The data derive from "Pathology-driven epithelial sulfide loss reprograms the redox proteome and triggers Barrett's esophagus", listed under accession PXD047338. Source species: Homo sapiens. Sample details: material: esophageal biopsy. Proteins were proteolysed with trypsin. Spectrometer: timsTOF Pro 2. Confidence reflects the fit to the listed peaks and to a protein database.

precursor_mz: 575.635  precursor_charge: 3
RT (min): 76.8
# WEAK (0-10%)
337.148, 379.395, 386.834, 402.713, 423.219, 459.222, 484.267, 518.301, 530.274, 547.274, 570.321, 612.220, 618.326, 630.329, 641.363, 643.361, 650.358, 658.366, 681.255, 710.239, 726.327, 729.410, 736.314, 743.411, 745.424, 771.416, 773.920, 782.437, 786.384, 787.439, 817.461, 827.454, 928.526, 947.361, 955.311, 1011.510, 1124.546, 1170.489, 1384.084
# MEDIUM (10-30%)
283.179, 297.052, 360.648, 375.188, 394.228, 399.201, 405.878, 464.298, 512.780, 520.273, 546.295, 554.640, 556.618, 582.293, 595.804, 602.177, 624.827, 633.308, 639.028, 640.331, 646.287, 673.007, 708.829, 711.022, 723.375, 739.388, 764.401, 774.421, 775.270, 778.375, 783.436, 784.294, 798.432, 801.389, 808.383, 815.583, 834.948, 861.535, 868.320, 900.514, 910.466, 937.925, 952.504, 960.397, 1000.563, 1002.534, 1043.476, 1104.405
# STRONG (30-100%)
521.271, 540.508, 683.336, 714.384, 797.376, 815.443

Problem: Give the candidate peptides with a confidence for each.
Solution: LFREPATINYPFEK - 99%

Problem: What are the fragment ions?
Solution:
423.219	y3
520.273	y4
683.336	y5
797.376	y6
399.201	y6^2
910.466	y7
1011.510	y8
546.295	b4
643.361	b5
714.384	b6
815.443	b7
928.526	b8
512.780	b9-H2O^2
787.439	a7

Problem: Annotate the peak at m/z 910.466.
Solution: The identity of the m/z 910.466 peak is y7: the last 7 residues (INYPFEK), charge 1+.